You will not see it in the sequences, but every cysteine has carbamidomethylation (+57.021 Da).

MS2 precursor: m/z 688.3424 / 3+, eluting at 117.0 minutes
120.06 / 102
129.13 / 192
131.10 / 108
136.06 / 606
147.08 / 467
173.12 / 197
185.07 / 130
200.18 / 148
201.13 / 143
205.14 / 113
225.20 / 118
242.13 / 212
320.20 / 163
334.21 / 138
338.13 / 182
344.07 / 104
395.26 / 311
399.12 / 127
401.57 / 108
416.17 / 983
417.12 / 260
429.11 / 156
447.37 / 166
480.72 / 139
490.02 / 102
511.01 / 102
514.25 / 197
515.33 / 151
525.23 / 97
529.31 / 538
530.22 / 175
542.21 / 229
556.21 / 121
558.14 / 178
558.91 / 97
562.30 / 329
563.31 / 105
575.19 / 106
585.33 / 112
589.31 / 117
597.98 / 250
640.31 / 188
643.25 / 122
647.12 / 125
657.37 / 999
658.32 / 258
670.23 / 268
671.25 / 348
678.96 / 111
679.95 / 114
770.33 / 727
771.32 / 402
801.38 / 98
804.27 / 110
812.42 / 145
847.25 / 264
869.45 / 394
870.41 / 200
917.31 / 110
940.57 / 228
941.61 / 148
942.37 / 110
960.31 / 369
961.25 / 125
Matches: {"SIGM[Oxidation]DPDDIYAVIQIPGSR": "secure, 99%"}
Chemical formula: C89H143N23O31S; Calculated mass: 2062.0041 Da; Explained intensity: 55%; Cleavages seen: 8 of 18; Source protein: Zinc finger CCHC domain-containing protein 3 (Zcchc3, Q8BPK2); Protein positions: 189-207; Taxon: Mus musculus; Precursor neutral mass: 2062.005 Da; Order taken from the database: S1-D8, P16-R19
Assigned peaks:
m/z 416.17: y4
m/z 529.31: y5 +I
m/z 657.37: y6 +Q
m/z 770.33: y7 +I
m/z 869.45: y8 +V
m/z 940.57: y9 +A
m/z 847.25: b8
m/z 960.31: b9 +I
m/z 480.72: b9++
m/z 562.30: b10++ +Y
m/z 597.98: b11++ +A
m/z 399.12: y4-NH3
m/z 640.31: y6-NH3
m/z 173.12: a2
m/z 136.06: imm(Y)
m/z 417.12: y4 M+1
m/z 530.22: y5 M+1
m/z 658.32: y6 M+1
m/z 771.32: y7 M+1
m/z 870.41: y8 M+1
m/z 941.61: y9 M+1
m/z 961.25: b9 M+1

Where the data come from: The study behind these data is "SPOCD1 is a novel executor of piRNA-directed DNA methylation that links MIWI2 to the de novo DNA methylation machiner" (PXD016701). Taxon: Mus musculus. Experimental condition: material: foetal testis; time: embryonic day 16.5; genotype: Spocd1 HA-tagged (Spocd1HA/+); treatment: benzonase; extract: anti-HA immunoprecipitation. Proteolysis: trypsin. Which instrument and fragmentation? Orbitrap Fusion Lumos and HCD. Low-resolution MS/MS; allow 0.5 m/z on fragment masses.